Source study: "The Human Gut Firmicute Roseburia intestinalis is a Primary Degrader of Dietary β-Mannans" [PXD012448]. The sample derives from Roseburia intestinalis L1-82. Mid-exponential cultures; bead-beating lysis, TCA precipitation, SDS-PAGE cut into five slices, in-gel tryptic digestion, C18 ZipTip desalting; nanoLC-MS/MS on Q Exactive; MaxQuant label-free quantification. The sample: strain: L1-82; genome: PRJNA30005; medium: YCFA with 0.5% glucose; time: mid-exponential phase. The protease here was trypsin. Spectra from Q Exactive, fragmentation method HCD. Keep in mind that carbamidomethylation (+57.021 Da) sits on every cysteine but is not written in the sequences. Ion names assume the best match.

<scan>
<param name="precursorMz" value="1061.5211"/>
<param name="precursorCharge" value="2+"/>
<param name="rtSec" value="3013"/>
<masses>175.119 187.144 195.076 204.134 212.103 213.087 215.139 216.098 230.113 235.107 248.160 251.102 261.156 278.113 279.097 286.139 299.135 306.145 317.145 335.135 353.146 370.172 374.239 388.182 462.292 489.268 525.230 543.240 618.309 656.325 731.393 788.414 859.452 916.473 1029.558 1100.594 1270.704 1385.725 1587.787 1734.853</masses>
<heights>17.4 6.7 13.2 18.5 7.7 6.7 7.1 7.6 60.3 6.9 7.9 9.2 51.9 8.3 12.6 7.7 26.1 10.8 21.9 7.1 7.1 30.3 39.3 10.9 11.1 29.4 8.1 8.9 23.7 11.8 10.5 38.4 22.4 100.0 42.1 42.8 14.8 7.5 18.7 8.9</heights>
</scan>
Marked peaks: -
Rank 1: not identified
Measured neutral mass: 2121.028 Da